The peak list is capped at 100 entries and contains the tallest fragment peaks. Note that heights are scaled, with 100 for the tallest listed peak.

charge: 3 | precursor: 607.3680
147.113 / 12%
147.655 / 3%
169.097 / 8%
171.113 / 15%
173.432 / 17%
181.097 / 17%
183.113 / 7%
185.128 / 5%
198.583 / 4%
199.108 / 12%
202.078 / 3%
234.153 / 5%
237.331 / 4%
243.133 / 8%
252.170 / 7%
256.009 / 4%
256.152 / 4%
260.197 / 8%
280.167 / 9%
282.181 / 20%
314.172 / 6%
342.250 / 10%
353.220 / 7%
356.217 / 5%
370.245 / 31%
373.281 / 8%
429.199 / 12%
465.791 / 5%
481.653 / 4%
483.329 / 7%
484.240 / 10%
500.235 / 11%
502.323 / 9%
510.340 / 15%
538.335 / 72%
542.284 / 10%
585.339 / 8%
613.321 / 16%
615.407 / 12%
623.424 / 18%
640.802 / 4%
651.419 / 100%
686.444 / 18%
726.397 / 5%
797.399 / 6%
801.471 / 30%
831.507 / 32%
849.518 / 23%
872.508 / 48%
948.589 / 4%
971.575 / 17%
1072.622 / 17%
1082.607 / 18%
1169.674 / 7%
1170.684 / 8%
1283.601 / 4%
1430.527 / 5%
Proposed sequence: KGAIPALPTVADALELIK (prob. 99%)
PTMs: none; Formula: C84H146N20O24; Calculated monoisotopic mass: 1819.0819 Da; Precursor mass error: +0.2 ppm; Explained intensity: 81%; Bonds covered: 14 of 17; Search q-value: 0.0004; From protein: fructokinase (Q42645)
Fragment matches:
* 147.11 = y1
* 260.20 = y2
* 373.28 = y3
* 502.32 = y4
* 615.41 = y5
* 686.44 = y6
* 801.47 = y7
* 872.51 = y8
* 971.58 = y9
* 1072.62 = y10
* 1169.67 = y11
* 585.34 = y11++
* 370.25 = b4
* 234.15 = b5++
* 538.34 = b6
* 651.42 = b7
* 849.52 = b9
* 948.59 = b10
* 169.10 = b2-NH3
* 353.22 = b4-NH3
* 831.51 = b9-H2O
* 465.79 = b10-H2O++
* 342.25 = a4
* 510.34 = a6
* 623.42 = a7
* 171.11 = int(VA)
* 181.10 = int(PT-H2O)
* 185.13 = int(AI)
* 199.11 = int(PT)
* 243.13 = int(LE)
* 282.18 = int(AIP)
* 314.17 = int(ALE)
* 356.22 = int(LEL)
* 429.20 = int(DALE)
* 484.24 = int(PTVAD)
* 1170.68 = y11 M+1

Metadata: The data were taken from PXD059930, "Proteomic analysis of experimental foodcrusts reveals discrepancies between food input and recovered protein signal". Proteins were cut into peptides with trypsin. Tandem mass spectra were obtained on Orbitrap Fusion by means of HCD fragmentation.